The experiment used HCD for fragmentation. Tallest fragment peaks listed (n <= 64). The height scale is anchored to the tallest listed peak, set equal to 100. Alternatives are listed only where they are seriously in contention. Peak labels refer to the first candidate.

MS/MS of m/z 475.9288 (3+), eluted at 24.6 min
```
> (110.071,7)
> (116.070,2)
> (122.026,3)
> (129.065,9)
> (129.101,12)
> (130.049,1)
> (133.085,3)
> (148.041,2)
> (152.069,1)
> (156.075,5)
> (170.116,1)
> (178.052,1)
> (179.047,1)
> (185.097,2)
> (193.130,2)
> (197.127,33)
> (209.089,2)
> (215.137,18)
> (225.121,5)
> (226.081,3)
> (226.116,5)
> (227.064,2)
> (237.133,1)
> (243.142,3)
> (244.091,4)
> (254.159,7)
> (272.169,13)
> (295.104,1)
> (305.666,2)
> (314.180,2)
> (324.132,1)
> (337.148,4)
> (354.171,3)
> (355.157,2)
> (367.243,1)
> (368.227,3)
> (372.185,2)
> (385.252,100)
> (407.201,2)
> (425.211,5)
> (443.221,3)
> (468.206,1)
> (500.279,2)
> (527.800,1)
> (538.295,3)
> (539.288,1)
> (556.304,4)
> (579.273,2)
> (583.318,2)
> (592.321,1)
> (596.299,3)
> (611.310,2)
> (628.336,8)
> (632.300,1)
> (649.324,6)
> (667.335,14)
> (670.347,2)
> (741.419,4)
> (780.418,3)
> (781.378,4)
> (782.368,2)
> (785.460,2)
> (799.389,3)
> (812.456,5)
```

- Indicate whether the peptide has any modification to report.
  No, there is none to report.

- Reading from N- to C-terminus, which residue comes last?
  Leucine or isoleucine (L/I).

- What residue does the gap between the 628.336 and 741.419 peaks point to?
  Observed difference: 113.083. Matching residue: leucine or isoleucine (L/I). Residue mass: 113.084.

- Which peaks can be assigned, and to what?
  385.252 y3 +PRL, 193.130 y3++, 500.279 y4 +D, 628.336 y5 +Q, 741.419 y6 +I, 812.456 y7 +A, 527.800 y9++ +NK, 592.321 y10++ +E, 367.243 y3-H2O, 368.227 y3-NH3, 611.310 y5-NH3, 305.666 y5-H2O++, 583.318 y10-H2O++, 225.121 b2-H2O, 468.206 b4-H2O, 596.299 b5-H2O, 667.335 b6-H2O, 780.418 b7-H2O, 215.137 a2, 226.081 int. EN-H2O, 243.142 int. NK, 244.091 int. EN, 254.159 int. PR, 314.180 int. NKA, 372.185 int. ENK, 443.221 int. ENKA

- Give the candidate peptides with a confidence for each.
  EIENKAIQDPRL - near certain

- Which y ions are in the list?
  y3, y4, y5, y6, y7, y9 and y10.

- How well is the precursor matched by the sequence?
  The calculated value is m/z 475.9281, and the resulting error is +1.6 ppm.